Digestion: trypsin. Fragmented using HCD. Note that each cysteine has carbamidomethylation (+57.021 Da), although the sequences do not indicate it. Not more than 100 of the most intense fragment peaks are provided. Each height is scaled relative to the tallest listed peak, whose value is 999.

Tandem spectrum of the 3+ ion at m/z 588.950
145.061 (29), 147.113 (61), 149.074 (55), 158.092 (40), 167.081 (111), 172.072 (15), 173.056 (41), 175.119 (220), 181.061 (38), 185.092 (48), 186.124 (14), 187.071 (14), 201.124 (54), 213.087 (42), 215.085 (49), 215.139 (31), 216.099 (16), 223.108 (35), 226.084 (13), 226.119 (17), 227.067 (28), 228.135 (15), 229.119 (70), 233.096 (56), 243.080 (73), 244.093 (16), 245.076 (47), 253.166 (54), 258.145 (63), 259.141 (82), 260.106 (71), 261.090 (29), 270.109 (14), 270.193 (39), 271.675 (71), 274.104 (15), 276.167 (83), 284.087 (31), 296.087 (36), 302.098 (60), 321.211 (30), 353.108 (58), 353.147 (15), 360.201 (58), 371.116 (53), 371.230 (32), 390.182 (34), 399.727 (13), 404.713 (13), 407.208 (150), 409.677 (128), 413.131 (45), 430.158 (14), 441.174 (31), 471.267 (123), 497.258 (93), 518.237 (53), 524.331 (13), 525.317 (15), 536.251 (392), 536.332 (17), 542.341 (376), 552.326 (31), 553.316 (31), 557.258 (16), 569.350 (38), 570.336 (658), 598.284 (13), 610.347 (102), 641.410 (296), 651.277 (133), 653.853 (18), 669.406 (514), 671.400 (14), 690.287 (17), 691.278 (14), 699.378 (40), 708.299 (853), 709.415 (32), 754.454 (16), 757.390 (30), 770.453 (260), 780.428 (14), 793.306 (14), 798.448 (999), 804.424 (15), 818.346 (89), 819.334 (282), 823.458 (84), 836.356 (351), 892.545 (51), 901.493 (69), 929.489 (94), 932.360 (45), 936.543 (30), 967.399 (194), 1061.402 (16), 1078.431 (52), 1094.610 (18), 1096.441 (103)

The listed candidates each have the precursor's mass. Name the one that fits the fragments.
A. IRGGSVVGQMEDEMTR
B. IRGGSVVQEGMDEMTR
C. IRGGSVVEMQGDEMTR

Answer: C

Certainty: confident, 99%
Assigned peaks: [(145.061, "internal GS"), (158.092, "y1-NH3"), (173.056, "internal GD"), (175.119, "y1"), (201.124, "internal VE-CO"), (215.085, "internal MT-H2O"), (227.067, "internal DE-H2O"), (229.119, "internal VE"), (233.096, "internal MT"), (243.080, "internal EM-H2O"), (245.076, "internal DE"), (253.166, "b2-NH3"), (259.141, "y2-NH3"), (260.106, "internal MQ"), (261.090, "internal EM"), (270.193, "b2"), (276.167, "y2"), (284.087, "internal GDE-H2O"), (302.098, "internal GDE"), (390.182, "y3-NH3"), (399.727, "b8^2"), (407.208, "y3"), (409.677, "y7-H2O^2"), (430.158, "internal QGDE"), (471.267, "b5"), (518.237, "y4-H2O"), (536.251, "y4"), (542.341, "a6"), (552.326, "b6-H2O"), (570.336, "b6"), (641.410, "a7"), (651.277, "y5"), (669.406, "b7"), (690.287, "y6-H2O"), (691.278, "y6-NH3"), (708.299, "y6"), (770.453, "a8"), (798.448, "b8"), (818.346, "y7-H2O"), (819.334, "y7-NH3"), (836.356, "y7"), (901.493, "a9"), (929.489, "b9"), (967.399, "y8"), (1078.431, "y9-H2O"), (1096.441, "y9")]